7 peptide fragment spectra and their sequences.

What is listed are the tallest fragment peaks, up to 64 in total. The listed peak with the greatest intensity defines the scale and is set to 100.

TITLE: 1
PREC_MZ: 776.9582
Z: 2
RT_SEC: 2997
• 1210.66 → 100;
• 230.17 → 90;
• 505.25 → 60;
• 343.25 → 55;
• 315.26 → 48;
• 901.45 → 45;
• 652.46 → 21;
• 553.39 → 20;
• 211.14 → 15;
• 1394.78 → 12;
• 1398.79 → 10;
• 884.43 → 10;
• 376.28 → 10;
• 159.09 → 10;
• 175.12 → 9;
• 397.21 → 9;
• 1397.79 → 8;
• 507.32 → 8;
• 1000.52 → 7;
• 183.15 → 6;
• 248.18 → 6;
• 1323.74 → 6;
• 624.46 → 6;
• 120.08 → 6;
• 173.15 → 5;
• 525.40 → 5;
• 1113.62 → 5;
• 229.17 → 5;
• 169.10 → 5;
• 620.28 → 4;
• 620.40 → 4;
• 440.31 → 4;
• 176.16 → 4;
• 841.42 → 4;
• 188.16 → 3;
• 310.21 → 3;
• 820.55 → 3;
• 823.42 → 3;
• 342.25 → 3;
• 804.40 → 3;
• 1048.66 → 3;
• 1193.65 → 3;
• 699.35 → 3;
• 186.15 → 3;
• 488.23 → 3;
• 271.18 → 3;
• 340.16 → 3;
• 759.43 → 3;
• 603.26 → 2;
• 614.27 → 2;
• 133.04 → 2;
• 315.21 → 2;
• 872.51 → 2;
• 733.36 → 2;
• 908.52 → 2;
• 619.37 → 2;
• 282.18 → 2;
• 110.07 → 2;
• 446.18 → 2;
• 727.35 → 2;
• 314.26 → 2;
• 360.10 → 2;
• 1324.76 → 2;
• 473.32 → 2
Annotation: 175.12 y1 +R | 505.25 y4 +GC(+57.02)L | 620.28 y5 +D | 733.36 y6 +L | 804.40 y7 +A | 901.45 y8 +P | 1000.52 y9 +V | 1113.62 y10 +L | 1210.66 y11 +P | 343.25 b1 +(+229.16)-L | 440.31 b2 +P | 553.39 b3 +L | 652.46 b4 +V | 820.55 b6 +PA | 1048.66 b8 +LD | 271.18 y2-NH3 | 488.23 y4-NH3 | 603.26 y5-NH3 | 884.43 y8-NH3 | 1193.65 y11-NH3 | 315.26 a1 | 525.40 a3 | 624.46 a4 | 169.10 int PA | 183.15 int PL-CO | 211.14 int PL | 282.18 int PAL | 310.21 int PLV | 397.21 int PALD | 133.04 imm(C(cam)) | 230.17 tag ion
Rank 1: (+229.16)-LPLVPALDGC(+57.02)LR
ID confidence: almost certain, 99%
Explained intensity: 79%
Bond coverage: 9 of 11
Protein's organism: Homo sapiens
Observed mass: 1551.902 Da

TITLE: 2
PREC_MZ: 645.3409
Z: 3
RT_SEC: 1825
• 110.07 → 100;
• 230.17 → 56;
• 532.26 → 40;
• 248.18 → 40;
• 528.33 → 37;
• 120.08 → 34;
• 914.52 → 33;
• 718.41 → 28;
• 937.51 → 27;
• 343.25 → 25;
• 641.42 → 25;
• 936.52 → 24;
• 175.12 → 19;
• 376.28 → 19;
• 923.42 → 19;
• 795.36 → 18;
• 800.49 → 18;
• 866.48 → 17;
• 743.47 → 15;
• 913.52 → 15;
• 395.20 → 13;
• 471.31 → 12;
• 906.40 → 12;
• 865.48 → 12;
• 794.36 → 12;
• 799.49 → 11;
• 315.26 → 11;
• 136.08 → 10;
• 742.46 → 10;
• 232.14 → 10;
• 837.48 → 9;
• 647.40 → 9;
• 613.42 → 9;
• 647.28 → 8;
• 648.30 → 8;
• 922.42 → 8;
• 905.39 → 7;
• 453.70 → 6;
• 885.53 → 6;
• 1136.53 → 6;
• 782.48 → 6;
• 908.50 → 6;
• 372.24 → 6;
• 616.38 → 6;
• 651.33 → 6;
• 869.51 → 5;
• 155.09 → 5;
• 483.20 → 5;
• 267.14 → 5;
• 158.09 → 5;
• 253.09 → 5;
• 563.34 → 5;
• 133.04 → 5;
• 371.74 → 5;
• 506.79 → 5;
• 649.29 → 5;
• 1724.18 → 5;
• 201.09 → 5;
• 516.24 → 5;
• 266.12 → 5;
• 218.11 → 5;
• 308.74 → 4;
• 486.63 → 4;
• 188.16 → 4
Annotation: 175.12 y1 +R | 232.14 y2 +G | 395.20 y3 +Y | 532.26 y4 +H | 647.28 y5 +D | 794.36 y6 +F | 922.42 y7 +Q | 343.25 b1 +(+229.16)-I | 471.31 b2 +Q | 528.33 b3 +G | 641.42 b4 +L | 742.46 b5 +T | 799.49 b6 +G | 913.52 b7 +N | 158.09 y1-NH3 | 905.39 y7-NH3 | 315.26 a1 | 613.42 a4 | 885.53 a7 | 253.09 int DH | 110.07 imm(H) | 120.08 imm(F) | 136.08 imm(Y) | 230.17 tag ion
Rank 1: (+229.16)-IQGLTGNVQFDHYGR
ID confidence: almost certain, 99%
Explained intensity: 53%
Bond coverage: 14 of 14
Protein's organism: Homo sapiens
Observed mass: 1933.001 Da

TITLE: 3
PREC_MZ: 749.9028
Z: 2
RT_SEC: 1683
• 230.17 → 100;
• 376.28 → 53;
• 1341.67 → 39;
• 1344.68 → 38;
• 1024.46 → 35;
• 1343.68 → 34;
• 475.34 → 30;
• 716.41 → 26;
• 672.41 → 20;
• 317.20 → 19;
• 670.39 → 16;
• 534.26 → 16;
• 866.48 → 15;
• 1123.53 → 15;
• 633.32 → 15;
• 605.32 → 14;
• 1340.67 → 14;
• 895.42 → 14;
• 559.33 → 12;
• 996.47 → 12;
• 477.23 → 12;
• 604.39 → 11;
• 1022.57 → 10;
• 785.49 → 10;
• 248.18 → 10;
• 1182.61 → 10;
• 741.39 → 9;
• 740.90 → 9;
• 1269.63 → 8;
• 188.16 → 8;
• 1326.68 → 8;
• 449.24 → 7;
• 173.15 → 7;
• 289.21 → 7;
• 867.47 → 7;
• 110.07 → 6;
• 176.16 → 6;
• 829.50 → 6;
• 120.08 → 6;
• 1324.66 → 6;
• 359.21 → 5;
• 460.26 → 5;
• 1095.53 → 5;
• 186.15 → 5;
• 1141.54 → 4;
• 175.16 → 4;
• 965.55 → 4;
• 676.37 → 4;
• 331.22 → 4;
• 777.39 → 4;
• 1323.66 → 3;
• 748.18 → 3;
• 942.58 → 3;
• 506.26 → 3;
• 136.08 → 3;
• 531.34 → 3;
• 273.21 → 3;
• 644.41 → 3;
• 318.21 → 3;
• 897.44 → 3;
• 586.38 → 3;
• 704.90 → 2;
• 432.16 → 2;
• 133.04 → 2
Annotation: 376.28 y1 +K(+229.16) | 475.34 y2 +V | 604.39 y3 +E | 866.48 y5 +DF | 965.55 y6 +V | 1022.57 y7 +G | 1182.61 y8 +C(+57.02) | 317.20 b1 +(+229.16)-S | 477.23 b2 +C(+57.02) | 534.26 b3 +G | 633.32 b4 +V | 895.42 b6 +DF | 1024.46 b7 +E | 1123.53 b8 +V | 586.38 y3-H2O | 289.21 a1 | 449.24 a2 | 506.26 a3 | 1095.53 a8 | 740.90 p-H2O^2 | 741.39 p-NH3^2 | 432.16 int C(+57.02)GVD | 120.08 imm(F) | 133.04 imm(C(cam)) | 230.17 tag ion
Rank 1: (+229.16)-SC(+57.02)GVDFEVK(+229.16)
ID confidence: almost certain, 99%
Explained intensity: 53%
Bond coverage: 7 of 8
Protein's organism: Homo sapiens
Observed mass: 1497.791 Da

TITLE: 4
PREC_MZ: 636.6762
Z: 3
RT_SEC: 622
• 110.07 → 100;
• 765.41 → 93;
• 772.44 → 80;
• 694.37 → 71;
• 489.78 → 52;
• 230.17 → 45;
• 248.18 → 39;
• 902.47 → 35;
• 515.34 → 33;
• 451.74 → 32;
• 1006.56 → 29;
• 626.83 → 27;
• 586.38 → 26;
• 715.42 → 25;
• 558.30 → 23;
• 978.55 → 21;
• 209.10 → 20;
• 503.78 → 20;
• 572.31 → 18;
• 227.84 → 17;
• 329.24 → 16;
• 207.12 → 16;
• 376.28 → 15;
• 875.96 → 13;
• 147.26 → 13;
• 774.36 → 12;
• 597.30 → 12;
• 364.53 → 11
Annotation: 376.28 y1 +K(+229.16) | 694.37 y4 +GC(+57.02)T | 765.41 y5 +A | 902.47 y6 +H | 451.74 y6^2 | 597.30 y9^2 +GPH | 329.24 b1 +(+229.16)-V | 515.34 b3 +SV | 586.38 b4 +A | 715.42 b5 +E | 772.44 b6 +G | 1006.56 b8 +PH | 503.78 b8^2 | 572.31 b9^2 +H | 978.55 a8 | 209.10 int HA | 110.07 imm(H) | 230.17 tag ion
Rank 1: (+229.16)-VSVAEGPHHAGC(+57.02)TK(+229.16)
ID confidence: almost certain, 99%
Explained intensity: 76%
Bond coverage: 9 of 13
Protein's organism: Homo sapiens
Observed mass: 1907.007 Da

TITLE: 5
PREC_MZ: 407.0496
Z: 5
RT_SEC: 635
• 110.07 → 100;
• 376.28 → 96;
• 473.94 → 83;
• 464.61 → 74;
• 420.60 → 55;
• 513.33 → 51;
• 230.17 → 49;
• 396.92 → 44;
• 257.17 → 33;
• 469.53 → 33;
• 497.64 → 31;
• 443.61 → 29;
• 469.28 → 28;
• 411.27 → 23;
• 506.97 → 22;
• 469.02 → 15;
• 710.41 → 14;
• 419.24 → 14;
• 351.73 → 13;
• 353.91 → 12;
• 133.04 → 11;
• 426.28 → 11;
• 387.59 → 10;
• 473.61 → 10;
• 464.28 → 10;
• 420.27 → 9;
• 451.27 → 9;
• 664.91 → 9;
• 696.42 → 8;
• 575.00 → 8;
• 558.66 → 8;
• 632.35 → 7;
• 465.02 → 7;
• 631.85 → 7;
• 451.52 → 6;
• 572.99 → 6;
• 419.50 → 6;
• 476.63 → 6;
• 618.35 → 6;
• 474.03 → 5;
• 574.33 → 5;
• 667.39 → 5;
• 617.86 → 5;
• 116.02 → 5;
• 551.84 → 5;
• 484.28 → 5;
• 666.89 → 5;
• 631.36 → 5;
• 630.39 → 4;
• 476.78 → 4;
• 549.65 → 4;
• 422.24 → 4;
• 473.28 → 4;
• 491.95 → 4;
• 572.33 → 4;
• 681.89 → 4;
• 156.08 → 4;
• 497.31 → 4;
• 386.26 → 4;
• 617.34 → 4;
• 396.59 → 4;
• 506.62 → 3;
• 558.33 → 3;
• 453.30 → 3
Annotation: 376.28 y1 +K(+229.16) | 513.33 y2 +H | 257.17 y2^2 | 422.24 y5^2 +AC(+57.02)V | 351.73 b2^2 +(+229.16)-K(+229.16)D | 353.91 b3^3 +K(+229.16) | 396.92 b4^3 +E | 630.39 b5^2 +A | 420.60 b5^3 | 710.41 b6^2 +C(+57.02) | 473.94 b6^3 | 506.97 b7^3 +V | 110.07 imm(H) | 133.04 imm(C(cam)) | 230.17 tag ion
Rank 1: (+229.16)-K(+229.16)DK(+229.16)EAC(+57.02)VHK(+229.16)
ID confidence: almost certain, 98%
Explained intensity: 55%
Bond coverage: 7 of 8
Protein's organism: Homo sapiens
Observed mass: 2030.212 Da

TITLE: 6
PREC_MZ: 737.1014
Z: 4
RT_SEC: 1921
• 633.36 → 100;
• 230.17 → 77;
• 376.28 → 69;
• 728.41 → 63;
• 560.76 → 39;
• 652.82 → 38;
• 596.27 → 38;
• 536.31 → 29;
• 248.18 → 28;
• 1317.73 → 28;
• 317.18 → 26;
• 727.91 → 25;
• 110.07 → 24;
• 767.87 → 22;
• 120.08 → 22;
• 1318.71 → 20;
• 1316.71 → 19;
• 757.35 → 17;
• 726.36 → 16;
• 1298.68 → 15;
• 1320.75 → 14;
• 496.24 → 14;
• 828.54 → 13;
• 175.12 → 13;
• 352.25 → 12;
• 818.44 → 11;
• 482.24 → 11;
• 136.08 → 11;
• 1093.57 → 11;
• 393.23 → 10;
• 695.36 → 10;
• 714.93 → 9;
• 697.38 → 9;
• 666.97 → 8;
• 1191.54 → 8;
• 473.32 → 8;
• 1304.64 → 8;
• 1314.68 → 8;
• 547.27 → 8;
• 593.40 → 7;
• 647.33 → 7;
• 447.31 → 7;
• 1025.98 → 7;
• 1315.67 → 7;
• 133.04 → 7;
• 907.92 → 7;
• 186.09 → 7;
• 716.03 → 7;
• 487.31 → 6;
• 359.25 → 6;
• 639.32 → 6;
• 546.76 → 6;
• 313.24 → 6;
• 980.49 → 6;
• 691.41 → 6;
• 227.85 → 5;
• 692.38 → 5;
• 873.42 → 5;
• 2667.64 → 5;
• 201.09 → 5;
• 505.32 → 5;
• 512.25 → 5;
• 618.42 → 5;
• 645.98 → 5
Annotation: 376.28 y1 +K(+229.16) | 536.31 y2 +C(+57.02) | 633.36 y3 +P | 317.18 y3^2 | 818.44 y5 +GQ | 393.23 b1 +(+229.16)-Y | 757.35 b4 +GFC(+57.02) | 496.24 b6^2 +PH | 560.76 b7^2 +E | 1191.54 b8 +A | 596.27 b8^2 | 1304.64 b9 +L | 652.82 b9^2 | 726.36 b10^2 +F | 359.25 y1-NH3 | 767.87 b11-H2O^2 | 186.09 int NA | 201.09 int EA | 110.07 imm(H) | 120.08 imm(F) | 133.04 imm(C(cam)) | 136.08 imm(Y) | 230.17 tag ion
Rank 1: (+229.16)-YGFC(+57.02)PHEALFTM(+15.99)GGNAEGQPC(+57.02)K(+229.16)
ID confidence: almost certain, 99%
Explained intensity: 57%
Bond coverage: 11 of 21
Protein's organism: Homo sapiens
Observed mass: 2944.376 Da

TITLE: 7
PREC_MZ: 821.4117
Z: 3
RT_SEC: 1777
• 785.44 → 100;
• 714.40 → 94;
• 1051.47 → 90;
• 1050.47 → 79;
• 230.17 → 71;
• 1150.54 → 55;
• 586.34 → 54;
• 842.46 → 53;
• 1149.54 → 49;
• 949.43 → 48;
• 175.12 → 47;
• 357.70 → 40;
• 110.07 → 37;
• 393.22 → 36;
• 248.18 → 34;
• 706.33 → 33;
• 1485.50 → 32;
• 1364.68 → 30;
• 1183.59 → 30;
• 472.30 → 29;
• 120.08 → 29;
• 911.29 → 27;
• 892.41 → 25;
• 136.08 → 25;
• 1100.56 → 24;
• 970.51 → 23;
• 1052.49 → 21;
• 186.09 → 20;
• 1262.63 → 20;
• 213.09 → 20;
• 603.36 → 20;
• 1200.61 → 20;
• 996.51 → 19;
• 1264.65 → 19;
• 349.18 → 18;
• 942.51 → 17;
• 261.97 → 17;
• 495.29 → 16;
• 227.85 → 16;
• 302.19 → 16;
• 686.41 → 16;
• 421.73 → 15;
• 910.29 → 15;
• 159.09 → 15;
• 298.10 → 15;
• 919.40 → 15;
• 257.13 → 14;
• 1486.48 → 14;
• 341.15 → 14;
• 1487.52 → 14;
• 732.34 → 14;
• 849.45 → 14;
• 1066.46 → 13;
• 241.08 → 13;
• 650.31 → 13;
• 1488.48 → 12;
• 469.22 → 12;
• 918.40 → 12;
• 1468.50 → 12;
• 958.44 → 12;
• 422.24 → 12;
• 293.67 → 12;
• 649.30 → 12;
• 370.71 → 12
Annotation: 175.12 y1 +R | 349.18 y3 +SS | 649.30 y5 +YH | 706.33 y6 +G | 892.41 y7 +W | 949.43 y8 +G | 1050.47 y9 +T | 1149.54 y10 +V | 1262.63 y11 +L | 472.30 b2 +(+229.16)-EL | 586.34 b3 +N | 714.40 b4 +Q | 785.44 b5 +A | 842.46 b6 +G | 970.51 b7 +Q | 1200.61 b9 +ET | 469.22 y4-NH3 | 1183.59 b9-NH3 | 686.41 a4 | 186.09 int GQ | 257.13 int QAG | 110.07 imm(H) | 136.08 imm(Y) | 159.09 imm(W) | 230.17 tag ion | 1051.47 y9+i | 1150.54 y10+i
Rank 1: (+229.16)-ELNQAGQETLVTGWGYHSSR
ID confidence: almost certain, 99%
Explained intensity: 62%
Bond coverage: 15 of 19
Protein's organism: Homo sapiens
Observed mass: 2461.213 Da

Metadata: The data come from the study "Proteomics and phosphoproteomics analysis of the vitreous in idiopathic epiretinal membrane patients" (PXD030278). Species of origin: Homo sapiens. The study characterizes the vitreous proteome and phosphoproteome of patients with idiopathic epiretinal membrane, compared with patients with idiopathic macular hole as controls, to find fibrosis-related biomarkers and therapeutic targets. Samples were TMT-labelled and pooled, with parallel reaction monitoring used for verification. Recorded for this sample: material: vitreous humor. Proteins were cut into peptides with trypsin. Instrument = Orbitrap Exploris 480; fragmentation = HCD.